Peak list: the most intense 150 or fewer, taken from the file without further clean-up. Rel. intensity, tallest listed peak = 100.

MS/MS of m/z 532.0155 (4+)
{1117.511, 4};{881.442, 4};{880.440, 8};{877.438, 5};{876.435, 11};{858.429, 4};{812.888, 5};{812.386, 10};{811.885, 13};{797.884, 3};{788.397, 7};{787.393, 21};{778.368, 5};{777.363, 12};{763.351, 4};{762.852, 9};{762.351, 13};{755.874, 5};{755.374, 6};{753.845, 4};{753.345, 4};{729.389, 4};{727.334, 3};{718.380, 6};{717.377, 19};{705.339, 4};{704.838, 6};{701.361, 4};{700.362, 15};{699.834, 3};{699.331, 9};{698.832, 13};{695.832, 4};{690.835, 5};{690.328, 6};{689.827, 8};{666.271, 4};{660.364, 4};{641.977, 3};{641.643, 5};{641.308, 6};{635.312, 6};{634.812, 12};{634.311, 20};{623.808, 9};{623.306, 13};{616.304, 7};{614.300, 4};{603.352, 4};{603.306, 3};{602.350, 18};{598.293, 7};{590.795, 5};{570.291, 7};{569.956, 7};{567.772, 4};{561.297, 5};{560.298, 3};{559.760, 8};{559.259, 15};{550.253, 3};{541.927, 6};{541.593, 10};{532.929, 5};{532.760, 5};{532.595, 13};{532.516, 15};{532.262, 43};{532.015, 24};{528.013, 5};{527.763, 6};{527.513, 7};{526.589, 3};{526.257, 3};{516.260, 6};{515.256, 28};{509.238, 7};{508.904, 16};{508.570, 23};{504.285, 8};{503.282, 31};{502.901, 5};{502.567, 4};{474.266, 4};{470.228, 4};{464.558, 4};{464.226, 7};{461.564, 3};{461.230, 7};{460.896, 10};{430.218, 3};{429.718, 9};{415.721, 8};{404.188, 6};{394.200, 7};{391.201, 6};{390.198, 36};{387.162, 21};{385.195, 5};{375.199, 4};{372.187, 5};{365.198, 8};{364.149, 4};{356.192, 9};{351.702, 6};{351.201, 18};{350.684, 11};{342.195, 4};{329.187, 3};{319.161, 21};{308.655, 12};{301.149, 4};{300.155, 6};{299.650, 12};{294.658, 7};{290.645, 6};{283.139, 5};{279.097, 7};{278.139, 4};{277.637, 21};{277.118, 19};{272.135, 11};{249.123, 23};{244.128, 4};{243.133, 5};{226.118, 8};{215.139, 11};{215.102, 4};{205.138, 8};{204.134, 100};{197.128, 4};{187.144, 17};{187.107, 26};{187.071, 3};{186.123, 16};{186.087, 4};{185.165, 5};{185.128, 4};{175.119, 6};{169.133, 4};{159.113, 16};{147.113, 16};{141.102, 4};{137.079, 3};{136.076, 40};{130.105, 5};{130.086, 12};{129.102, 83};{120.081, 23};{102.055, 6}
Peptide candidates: {"RDDKTLESGDKYDVIADGK": "99%"}
Elemental formula: C89H145N25O35
Calculated monoisotopic mass: 2124.0335 Da
Error: -0.3 ppm
Matched intensity: 74%
Bonds covered: 16 of 18
Source protein: Titin (TTN, Q8WZ42)
Protein's organism: Homo sapiens
Precursor neutral mass: 2124.033 Da
Peak identities:
147.113,y1 +K
204.134,y2 +G
319.161,y3 +D
390.198,y4 +A
503.282,y5 +I
602.350,y6 +V
717.377,y7 +D
880.440,y8 +Y
590.795,y11++ +GDK
394.200,y11+++
634.311,y12++ +S
698.832,y13++ +E
755.374,y14++ +L
272.135,b2 +RD
387.162,b3 +D
515.256,b4 +K
616.304,b5 +T
308.655,b5++
729.389,b6 +L
365.198,b6++
858.429,b7 +E
429.718,b7++
1117.511,b10 +SGD
559.259,b10++
623.306,b11++ +K
704.838,b12++ +Y
470.228,b12+++
762.351,b13++ +D
508.570,b13+++
811.885,b14++ +V
541.593,b14+++
641.308,b17+++ +IAD
129.102,y1-H2O
130.086,y1-NH3
186.123,y2-H2O
187.107,y2-NH3
301.149,y3-H2O
372.187,y4-H2O
689.827,y13-H2O++
249.123,b4-H2O++
598.293,b5-H2O
299.650,b5-H2O++
356.192,b6-H2O++
464.226,b8-H2O++
550.253,b10-H2O++
614.300,b11-H2O++
695.832,b12-H2O++
753.345,b13-H2O++
527.513,p-H2O++++
527.763,p-NH3++++
532.015,p++++
185.128,int. IA
187.071,int. AD
187.144,int. TL-CO
197.128,int. TL-H2O
215.102,int. DV
215.139,int. TL
243.133,int. LE
244.128,int. DK
279.097,int. YD
300.155,int. IAD
102.055,imm E
136.076,imm Y
130.105,y1-H2O isotope
137.079,imm Y isotope
205.138,y2 isotope
391.201,y4 isotope
430.218,b7++ isotope
504.285,y5 isotope
508.904,b13+++ isotope
509.238,b13+++ 2nd isotope
516.260,b4 isotope
528.013,p-NH3++++ isotope
532.262,p++++ isotope
532.516,p++++ 2nd isotope
541.927,b14+++ isotope
559.760,b10++ isotope
603.352,y6 isotope
623.808,b11++ isotope
634.812,y12++ isotope
635.312,y12++ 2nd isotope
641.643,b17+++ isotope
641.977,b17+++ 2nd isotope
690.328,y13-H2O++ isotope
690.835,y13-H2O++ 2nd isotope
699.331,y13++ isotope
699.834,y13++ 2nd isotope
705.339,b12++ isotope
718.380,y7 isotope
753.845,b13-H2O++ isotope
755.874,y14++ isotope
762.852,b13++ isotope
763.351,b13++ 2nd isotope
812.386,b14++ isotope
812.888,b14++ 2nd isotope
881.442,y8 isotope

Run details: The sample was obtained from Homo sapiens. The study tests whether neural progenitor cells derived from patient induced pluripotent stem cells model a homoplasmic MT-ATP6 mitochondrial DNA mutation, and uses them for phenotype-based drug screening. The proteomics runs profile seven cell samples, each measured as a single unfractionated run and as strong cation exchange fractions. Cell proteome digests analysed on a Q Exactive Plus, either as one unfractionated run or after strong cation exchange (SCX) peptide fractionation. The sample: method: strong cation exchange fractionation; extract: strong cation exchange peptide fraction; fraction: SCX fraction 5. Protein cleavage by trypsin. The technique used to fragment the peptides was HCD.